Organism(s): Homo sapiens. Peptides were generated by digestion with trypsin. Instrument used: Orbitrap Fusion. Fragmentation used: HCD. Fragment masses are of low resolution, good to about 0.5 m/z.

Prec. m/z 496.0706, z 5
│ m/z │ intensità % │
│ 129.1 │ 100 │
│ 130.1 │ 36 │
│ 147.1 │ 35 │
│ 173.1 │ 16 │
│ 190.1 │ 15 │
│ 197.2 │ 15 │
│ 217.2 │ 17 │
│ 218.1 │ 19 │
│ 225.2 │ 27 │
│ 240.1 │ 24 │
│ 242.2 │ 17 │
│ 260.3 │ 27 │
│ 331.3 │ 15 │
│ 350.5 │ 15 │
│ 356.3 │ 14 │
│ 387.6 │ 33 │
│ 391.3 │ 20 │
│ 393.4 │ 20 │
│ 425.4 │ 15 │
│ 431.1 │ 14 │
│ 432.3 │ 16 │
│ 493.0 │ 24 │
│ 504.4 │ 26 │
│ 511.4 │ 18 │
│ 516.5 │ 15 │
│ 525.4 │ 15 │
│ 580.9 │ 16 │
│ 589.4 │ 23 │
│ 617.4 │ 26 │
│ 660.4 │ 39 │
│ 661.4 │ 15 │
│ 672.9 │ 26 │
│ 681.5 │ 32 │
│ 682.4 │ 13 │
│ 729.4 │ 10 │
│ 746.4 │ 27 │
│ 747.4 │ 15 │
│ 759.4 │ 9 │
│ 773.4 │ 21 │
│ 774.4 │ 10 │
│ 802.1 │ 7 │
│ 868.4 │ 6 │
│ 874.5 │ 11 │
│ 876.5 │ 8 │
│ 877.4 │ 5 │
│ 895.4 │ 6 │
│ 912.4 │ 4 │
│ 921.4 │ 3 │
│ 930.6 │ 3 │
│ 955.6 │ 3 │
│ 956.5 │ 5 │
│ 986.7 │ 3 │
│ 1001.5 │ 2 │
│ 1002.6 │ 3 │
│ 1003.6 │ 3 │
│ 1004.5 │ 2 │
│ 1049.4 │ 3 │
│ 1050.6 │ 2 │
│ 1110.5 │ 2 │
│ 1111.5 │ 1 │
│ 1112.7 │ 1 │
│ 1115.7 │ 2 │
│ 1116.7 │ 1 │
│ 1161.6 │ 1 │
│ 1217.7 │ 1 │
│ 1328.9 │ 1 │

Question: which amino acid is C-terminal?
Lysine, K.

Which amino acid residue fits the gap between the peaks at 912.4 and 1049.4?
Gap: 137.0 | Match: histidine (H) | Residue mass: 137.1

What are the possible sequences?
{"KEVHDSESHQLALQKEILMLK": "99%"}

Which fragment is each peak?
- y1-H2O, 129.1
- y1, 147.1
- b2-H2O, 240.1
- y2-H2O, 242.2
- y2, 260.3
- y3, 391.3
- b10(3+), 393.4
- b11(3+), 431.1
- y4, 504.4
- b9(2+), 525.4
- b10(2+), 589.4
- y5, 617.4
- b12(2+), 681.5
- y6, 746.4
- y6 isotope, 747.4
- b14(2+), 802.1
- y7, 874.5
- b8-NH3, 895.4
- b8, 912.4
- b16(2+), 930.6
- y8, 1002.6
- b9, 1049.4
- b9 isotope, 1050.6
- y9, 1115.7
- y9 isotope, 1116.7

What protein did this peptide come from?
Serine/threonine-protein kinase MRCK beta (CDC42BPB, Q9Y5S2), residues 717 to 737.